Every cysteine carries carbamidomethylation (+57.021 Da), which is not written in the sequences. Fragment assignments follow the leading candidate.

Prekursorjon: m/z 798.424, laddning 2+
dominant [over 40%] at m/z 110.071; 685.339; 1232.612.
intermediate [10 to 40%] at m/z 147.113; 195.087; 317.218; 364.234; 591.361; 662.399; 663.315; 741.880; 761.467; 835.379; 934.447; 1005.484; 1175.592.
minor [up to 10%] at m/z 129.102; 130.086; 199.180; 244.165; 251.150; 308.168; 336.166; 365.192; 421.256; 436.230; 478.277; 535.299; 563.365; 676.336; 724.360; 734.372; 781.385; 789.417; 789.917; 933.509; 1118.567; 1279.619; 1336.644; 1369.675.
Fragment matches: y1 +K 147.113, y3 +GI 317.218, y9 835.379, y10 +V 934.447, y11 +A 1005.484, y12 +L 1118.567, y13 +G 1175.592, y14 +G 1232.612, y15 +H 1369.675, y15^2+ 685.339, y16^2+ +L 741.880, b3 +ILH 364.234, b4 +G 421.256, b5 +G 478.277, b6 +L 591.361, b7 +A 662.399, b8 +V 761.467, b10 +GD 933.509, b14 1279.619, b15 +G 1336.644, y1-H2O 129.102, y1-NH3 130.086, y15-H2O^2+ 676.336, a2 199.180, a6 563.365, parent-H2O^2+ 789.417, parent-NH3^2+ 789.917, internal HG 195.087, internal LH 251.150, internal LHGG 365.192, Imm-H 110.071
What it could be: {"ILHGGLAVGDSGSDGIK": "99%"}
Modifications: none | Calculated monoisotopic mass: 1594.8315 Da | Share of listed intensity explained: 90% | Bond coverage: 12 of 16 | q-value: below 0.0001 | Measured neutral mass: 1594.833 Da

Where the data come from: Protease for the digest: trypsin. Acquisition: HCD on Orbitrap Exploris 480.